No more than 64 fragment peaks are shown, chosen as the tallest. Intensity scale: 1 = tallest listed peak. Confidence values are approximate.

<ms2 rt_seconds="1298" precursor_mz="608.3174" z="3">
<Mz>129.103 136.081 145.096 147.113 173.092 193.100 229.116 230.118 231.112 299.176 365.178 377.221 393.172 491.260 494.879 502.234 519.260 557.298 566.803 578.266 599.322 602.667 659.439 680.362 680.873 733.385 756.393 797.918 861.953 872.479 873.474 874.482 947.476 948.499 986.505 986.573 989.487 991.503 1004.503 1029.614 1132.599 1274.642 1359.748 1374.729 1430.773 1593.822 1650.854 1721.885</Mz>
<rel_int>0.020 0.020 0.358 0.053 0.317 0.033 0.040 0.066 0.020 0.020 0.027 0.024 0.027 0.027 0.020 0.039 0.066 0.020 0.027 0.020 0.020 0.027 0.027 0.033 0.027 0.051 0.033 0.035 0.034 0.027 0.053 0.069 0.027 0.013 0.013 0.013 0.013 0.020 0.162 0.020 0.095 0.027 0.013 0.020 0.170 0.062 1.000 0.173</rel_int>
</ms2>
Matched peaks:
m/z 1650.854: y(15)
m/z 145.096: a(2)
m/z 173.092: b(2)
m/z 1721.885: y(16)
m/z 1430.773: y(13)
m/z 1004.503: y(9)
m/z 1132.599: y(10)
m/z 1593.822: y(14)
m/z 147.113: y(1)
m/z 733.385: y(6)
m/z 229.116: internal-EV
m/z 680.362: y(12)++
m/z 393.172: b(4)
m/z 566.803: y(10)++
m/z 947.476: y(8)
m/z 377.221: y(3)
m/z 129.103: y(1)-H2O
m/z 578.266: b(6)
m/z 991.503: b(10)
m/z 986.505: y(9)-H2O
m/z 1359.748: y(12)
Candidate: TAGYANIKGDVVQEVMK
Reliability: 99%
Formula: C79H131N21O26S
Backbone bonds with an ion: 13 of 16
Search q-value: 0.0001

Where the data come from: Schwanniomyces etchellsii was grown in freshwater-based (YPD) or seawater-based (SW-YPD) medium and sampled at different growth stages. Proteomes were compared to find molecular features behind its halotolerance. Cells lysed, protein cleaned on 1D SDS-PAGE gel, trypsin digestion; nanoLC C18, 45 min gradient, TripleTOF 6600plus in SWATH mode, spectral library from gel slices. Recorded for this sample: organism: Schwanniomyces etchellsii; strain: CECT 11406; material: yeast cells. Proteins were subjected to digestion with trypsin. Mass spectrometer: TripleTOF 6600+.